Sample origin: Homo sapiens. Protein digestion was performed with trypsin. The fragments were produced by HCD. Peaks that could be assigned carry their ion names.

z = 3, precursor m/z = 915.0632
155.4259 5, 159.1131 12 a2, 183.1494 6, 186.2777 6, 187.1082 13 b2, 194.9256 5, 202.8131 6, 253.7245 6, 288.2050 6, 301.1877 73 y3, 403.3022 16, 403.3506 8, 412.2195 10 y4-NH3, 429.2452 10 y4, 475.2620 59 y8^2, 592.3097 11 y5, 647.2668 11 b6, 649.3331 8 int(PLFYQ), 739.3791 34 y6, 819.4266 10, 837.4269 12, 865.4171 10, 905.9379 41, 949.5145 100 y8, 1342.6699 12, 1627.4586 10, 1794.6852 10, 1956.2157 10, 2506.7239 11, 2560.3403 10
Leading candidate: SVVDMDLDDTDDGDDNAPLFYQPGK at M+1 [high, 90%]
Elemental formula: C116H172N28O47S | Calculated monoisotopic mass: 2741.1650 Da | Explained intensity: 63% | Source protein: E3 ubiquitin-protein ligase UBR5 (UBR5, O95071) | Taxon: Homo sapiens | Stretches of unproven order: S1-V2, V3-D6, L7-A17, P18-L19, P23-K25